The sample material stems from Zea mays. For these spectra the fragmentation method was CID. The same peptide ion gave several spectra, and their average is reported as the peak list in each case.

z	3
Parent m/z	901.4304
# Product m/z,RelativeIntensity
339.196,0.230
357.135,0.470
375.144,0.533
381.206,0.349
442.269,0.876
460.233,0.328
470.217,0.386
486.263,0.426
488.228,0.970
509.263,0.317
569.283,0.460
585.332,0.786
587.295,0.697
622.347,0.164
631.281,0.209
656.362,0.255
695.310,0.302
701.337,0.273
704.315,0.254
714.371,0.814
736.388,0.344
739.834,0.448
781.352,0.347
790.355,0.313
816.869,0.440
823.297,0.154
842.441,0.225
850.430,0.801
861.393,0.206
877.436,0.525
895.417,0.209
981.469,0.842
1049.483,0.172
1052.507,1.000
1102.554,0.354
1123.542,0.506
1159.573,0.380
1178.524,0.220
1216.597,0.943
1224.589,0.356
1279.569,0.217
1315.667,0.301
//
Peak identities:
  1052.51 y9
  981.47 y8
  714.37 b7
  850.43 y7
  585.33 b6
  877.44 b8
  1123.54 y10
  486.26 b5
  1224.59 y11
  381.21 y3
  736.39 y6
  509.26 y4
  339.20 b4
  1178.52 b11
  1279.57 b12
  895.42 precursor-H2O+++
  1049.48 b10
  622.35 y5
Interpretation: PGIAFVEYGDETQATAAMNNLQSFK - very high, 99%
Calculated mass: 2701.2694 Da | Backbone bonds with an ion: 17 of 24